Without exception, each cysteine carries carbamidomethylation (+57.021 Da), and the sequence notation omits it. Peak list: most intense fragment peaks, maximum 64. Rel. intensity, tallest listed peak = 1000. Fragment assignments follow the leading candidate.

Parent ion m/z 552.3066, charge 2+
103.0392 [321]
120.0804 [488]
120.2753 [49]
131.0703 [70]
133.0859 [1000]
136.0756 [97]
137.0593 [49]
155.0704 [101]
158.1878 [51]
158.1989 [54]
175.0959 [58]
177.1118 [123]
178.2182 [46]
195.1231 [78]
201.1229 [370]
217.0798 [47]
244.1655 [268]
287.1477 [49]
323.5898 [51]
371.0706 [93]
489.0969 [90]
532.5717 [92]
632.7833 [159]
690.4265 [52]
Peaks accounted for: [(244.1655, "y2+ +PK"), (201.1229, "b2+ +SL")]
ID: SLDSTRSLPK
Match probability: 0.60

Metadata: In terms of species, the sample is from Homo sapiens. Recorded for this sample: strain: HEK293; material: nuclear extract; extract: biotinylated RNA oligonucleotide pull-down. Digestion was done with trypsin. Spectra were acquired on Q Exactive. Charge deconvolution was applied to those fragments whose charge was readable.